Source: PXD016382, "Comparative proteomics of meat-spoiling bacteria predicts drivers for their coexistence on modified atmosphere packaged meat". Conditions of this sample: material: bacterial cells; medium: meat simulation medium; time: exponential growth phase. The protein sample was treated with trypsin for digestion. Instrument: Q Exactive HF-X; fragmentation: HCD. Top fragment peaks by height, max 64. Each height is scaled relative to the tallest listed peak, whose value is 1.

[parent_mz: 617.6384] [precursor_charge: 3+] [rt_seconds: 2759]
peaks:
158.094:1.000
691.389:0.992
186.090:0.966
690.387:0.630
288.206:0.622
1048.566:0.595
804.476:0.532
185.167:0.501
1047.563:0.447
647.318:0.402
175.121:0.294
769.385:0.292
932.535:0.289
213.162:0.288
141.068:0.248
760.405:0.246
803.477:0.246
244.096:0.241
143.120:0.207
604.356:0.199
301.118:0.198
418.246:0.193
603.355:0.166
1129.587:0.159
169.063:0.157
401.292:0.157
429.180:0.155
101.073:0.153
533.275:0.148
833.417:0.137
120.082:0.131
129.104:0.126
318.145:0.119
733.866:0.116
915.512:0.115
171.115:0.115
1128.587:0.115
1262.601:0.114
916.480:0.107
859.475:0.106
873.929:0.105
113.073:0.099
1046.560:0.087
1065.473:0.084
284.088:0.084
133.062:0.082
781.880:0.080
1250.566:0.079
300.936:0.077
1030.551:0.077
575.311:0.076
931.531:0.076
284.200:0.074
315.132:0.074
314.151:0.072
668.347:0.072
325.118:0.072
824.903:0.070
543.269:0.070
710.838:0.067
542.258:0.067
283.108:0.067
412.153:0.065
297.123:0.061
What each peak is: y1 = 175.121, y2 = 288.206, y9++ = 575.311, y11++ = 668.347, y12++ = 733.866, y13++ = 769.385, y14++ = 833.417, b2 = 186.090, b3 = 314.151, y14-NH3++ = 824.903, b2-NH3 = 169.063, b3-NH3 = 297.123, a2 = 158.094, Imm-Q = 101.073, Imm-F = 120.082
Top hit: NAQAMADVFNRTEDIR
Match probability: 90%
Modifications: none | Chemical formula: C76H123N25O27S | Calculated monoisotopic mass: 1849.8741 Da | Precursor error: +10.4 ppm | Intensity explained: 30%